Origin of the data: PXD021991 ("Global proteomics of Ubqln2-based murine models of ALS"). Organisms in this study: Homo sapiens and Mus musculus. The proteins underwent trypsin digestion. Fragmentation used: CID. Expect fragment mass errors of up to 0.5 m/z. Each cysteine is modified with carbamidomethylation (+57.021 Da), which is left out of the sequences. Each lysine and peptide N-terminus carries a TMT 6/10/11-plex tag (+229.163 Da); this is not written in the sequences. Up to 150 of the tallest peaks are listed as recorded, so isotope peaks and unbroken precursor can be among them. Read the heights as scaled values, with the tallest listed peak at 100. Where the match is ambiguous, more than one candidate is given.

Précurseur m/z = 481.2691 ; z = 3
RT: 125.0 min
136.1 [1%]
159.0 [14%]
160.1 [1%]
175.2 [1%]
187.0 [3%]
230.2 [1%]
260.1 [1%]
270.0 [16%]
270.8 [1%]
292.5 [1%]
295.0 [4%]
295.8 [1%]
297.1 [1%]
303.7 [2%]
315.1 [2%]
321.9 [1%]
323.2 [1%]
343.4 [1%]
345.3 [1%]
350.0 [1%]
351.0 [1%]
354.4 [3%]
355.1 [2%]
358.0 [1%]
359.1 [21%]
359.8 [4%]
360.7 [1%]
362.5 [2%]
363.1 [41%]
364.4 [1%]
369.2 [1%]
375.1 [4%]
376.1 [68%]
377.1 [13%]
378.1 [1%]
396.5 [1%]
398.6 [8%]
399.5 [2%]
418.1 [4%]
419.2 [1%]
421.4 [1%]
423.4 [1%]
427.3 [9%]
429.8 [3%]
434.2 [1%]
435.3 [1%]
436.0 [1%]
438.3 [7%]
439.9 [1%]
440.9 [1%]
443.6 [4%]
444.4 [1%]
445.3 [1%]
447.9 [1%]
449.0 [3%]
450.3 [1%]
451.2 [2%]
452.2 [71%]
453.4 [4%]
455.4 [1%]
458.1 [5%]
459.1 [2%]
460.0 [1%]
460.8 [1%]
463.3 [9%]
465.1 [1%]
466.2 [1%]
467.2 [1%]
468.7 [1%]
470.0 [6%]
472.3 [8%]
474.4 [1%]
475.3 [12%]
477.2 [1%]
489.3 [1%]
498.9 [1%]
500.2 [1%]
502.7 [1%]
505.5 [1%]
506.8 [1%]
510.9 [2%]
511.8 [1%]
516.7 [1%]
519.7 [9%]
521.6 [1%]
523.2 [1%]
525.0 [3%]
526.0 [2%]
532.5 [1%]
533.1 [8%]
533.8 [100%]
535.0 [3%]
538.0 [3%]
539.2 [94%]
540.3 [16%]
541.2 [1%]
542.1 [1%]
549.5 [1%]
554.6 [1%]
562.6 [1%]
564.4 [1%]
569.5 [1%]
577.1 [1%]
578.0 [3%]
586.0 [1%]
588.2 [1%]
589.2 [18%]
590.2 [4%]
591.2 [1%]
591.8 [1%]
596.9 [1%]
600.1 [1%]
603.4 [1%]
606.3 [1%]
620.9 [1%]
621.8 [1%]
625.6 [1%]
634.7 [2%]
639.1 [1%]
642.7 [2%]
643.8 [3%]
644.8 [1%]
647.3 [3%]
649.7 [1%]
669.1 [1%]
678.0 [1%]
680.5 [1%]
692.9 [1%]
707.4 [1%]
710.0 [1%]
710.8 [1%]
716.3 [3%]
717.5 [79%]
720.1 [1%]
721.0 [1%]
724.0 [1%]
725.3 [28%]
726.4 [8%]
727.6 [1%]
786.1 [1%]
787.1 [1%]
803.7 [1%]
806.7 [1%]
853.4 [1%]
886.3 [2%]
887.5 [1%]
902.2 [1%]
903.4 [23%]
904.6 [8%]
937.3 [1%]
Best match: DLMQWYK (high)
Calculated monoisotopic mass: 1440.7841 Da | Mass error: +0.9 ppm | Cleavages seen: 5 of 6 | Protein's organism: Mus musculus | Order not fixed by the main ion series: D1-L2
Peak labels: b6++ 533.8, y2 539.2, b4 717.5, b5++ 452.2, y1 376.1, y3++ 363.1, y3 725.3, b5 903.4, b4++ or y1-NH3 359.1, b3 589.2, y2 isotope 540.3, y2++ 270.0, imm. W 159.0, y1 isotope 377.1, prec-H2O+++ 475.3, y4++ 427.3, y3 isotope 726.4, b2 458.1, b3 isotope 590.2, b2 isotope 459.1